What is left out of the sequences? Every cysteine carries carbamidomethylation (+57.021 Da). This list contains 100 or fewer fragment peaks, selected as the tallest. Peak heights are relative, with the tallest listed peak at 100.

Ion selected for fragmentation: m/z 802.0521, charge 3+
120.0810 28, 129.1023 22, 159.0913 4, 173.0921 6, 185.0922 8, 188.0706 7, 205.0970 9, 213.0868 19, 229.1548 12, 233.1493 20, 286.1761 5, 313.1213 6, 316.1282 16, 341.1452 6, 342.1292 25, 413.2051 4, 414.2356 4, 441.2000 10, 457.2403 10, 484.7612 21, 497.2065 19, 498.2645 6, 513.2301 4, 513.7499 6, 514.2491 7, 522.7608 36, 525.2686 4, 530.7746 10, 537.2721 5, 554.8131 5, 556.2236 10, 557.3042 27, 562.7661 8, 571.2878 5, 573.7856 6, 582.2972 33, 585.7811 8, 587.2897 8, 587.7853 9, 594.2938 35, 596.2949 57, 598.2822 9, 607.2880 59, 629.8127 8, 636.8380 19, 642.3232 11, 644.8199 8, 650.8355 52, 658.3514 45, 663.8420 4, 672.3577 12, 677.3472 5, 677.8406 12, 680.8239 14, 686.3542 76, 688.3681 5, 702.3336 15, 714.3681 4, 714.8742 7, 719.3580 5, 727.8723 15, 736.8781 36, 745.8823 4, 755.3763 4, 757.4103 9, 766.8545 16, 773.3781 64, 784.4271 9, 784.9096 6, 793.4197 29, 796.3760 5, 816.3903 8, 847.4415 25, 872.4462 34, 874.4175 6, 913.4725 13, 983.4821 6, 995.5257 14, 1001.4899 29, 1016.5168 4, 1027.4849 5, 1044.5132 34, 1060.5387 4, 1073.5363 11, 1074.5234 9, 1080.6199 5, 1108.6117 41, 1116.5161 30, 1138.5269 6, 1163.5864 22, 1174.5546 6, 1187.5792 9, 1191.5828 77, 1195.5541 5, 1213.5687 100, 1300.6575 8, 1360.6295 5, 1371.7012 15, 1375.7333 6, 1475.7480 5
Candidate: KQERLEEMFPDEVDTPRDVA
Posterior probability: 99%
Error: -1.3 ppm
Cleavages seen: 11 of 19
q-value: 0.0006
From protein: Pre-rRNA-processing protein TSR1 homolog (TSR1, Q2NL82)
Protein positions: 476-495
Observed mass: 2403.134 Da
Assigned peaks:
557.3042 y5+
658.3514 y6+
773.3781 y7+
872.4462 y8+
1001.4899 y9+
1116.5161 y10+
1213.5687 y11+
607.2880 y11++
1360.6295 y12+
680.8239 y12++
1138.5269 y19++
784.4271 b6+
913.4725 b7+
457.2403 b7++
1044.5132 b8+
522.7608 b8++
1191.5828 b9+
596.2949 b9++
644.8199 b10++
702.3336 b11++
766.8545 b12++
816.3903 b13++
983.4821 y9-H2O+
1195.5541 y11-H2O+
598.2822 y11-H2O++
120.0810 b2-H2O++
185.0922 b3-NH3++
1027.4849 b8-NH3+
513.7499 b8-H2O++
514.2491 b8-NH3++
1174.5546 b9-NH3+
587.2897 b9-H2O++
587.7853 b9-NH3++
1016.5168 a8+
1163.5864 a9+
796.3760 precursor-NH3+++
213.0868 internal-PD
342.1292 internal-PDE
413.2051 internal-VDTP
441.2000 internal-PDEV
556.2236 internal-PDEVD

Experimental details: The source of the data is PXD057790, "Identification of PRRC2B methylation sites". The sample analysed here came from Homo sapiens. Anti-HA immunoprecipitation from HEK 293T cells; S-trap digestion with chymotrypsin, reduction and alkylation, Oasis HLB cleanup; nanoAcquity nanoLC on Q Exactive Plus, DDA Top10; Proteome Discoverer search for arginine methylation. Conditions of this sample: strain: HEK 293T; extract: chymotrypsin digest. Digestion protease: chymotrypsin. These are HCD spectra.